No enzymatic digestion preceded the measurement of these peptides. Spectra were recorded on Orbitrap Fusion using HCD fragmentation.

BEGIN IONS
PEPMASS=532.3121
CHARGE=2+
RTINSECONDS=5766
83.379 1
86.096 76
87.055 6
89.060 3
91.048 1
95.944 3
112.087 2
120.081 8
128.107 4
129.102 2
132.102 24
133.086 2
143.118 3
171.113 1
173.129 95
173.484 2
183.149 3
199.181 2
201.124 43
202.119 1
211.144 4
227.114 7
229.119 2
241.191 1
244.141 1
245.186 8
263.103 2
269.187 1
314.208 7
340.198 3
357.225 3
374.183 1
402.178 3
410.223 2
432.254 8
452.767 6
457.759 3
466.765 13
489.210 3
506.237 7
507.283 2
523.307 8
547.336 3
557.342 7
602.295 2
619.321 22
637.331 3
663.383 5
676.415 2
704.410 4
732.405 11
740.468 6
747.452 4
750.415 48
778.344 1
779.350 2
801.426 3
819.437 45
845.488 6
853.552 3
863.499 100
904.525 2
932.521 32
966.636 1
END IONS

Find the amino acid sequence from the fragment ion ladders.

From precursor m/z 532.3121 and charge 2+, the neutral mass comes to 1062.610 Da.

y series | from C-terminus | start H2O + H+ (19.018):
y1 132.102: +113.084 = L/I
y2 245.186: +113.084 = L/I
y4 507.283: +262.097 = a gap consistent with D + F, or M + M
y5 663.383: +156.100 = R
y6 750.415: +87.032 = S
y7 863.499: +113.084 = L/I
From the final y ion to the full peptide (MH+): 200.12 = a gap consistent with L/I + S, or T + V

b ions: N-terminus first, starting mass one proton (1.007):
b2 201.124: +200.117 = a gap consistent with L/I + S, or T + V
b3 314.208: +113.084 = L/I
b5 557.342: +243.134 = a gap consistent with D + K, or R + S
b6 704.410: +147.068 = F
b7 819.437: +115.027 = D
b8 932.521: +113.084 = L/I
Between the last b ion and the whole peptide (MH+ - H2O): 113.09 = L/I

Putting the steps together: <gap 200.117>LSRFDLL. This is not a full sequence. L = Leu or Ile.

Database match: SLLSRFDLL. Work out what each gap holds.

The gap of 200.117 is SL, calculated 200.116.
The whole peptide comes to 1062.607 Da, against 1062.610 measured.

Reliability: 0.99
Fragment annotation: 863.499 y(7), 173.129 a(2), 86.096 imm(L/I), 750.415 y(6), 819.437 b(7), 201.124 b(2), 932.521 b(8), 132.102 y(1), 466.765 b(8) 2+, 732.405 y(6)-H2O, 120.081 imm(F), 432.254 y(7) 2+, 523.307 p-H2O 2+, 245.186 y(2), 506.237 internal SRFD, 314.208 b(3), 557.342 b(5), 845.488 y(7)-H2O, 663.383 y(5), 704.410 b(6), 357.225 internal LSR, 457.759 b(8)-H2O 2+, 801.426 b(7)-H2O, 410.223 b(7) 2+, 904.525 a(8), 229.119 internal DL, 507.283 y(4), 676.415 a(6), 263.103 internal FD, 112.087 imm(R-NH3), 244.141 internal SR